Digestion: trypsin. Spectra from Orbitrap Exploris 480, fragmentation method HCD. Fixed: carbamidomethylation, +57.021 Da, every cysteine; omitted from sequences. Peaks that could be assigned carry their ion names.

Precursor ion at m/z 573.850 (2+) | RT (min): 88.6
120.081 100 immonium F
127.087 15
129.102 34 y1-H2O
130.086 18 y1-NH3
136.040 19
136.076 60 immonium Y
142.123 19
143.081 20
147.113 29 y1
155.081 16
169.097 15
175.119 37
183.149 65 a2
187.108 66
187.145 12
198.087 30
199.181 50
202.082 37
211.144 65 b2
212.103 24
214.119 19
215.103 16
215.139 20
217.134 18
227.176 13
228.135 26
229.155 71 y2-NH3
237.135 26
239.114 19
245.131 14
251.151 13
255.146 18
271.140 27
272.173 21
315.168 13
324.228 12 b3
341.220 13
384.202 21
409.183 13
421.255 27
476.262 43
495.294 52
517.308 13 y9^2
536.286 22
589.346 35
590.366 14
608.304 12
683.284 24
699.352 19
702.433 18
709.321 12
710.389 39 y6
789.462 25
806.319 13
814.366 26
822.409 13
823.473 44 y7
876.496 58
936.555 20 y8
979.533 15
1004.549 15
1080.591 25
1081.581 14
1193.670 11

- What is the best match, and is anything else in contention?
  IPIIGPYFVK
Estimated confidence: confident
Other contenders: none

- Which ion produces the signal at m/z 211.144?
  m/z 211.144 represents b2, namely the first 2 residues (IP), charge 1+.

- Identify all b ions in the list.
  b2 and b3.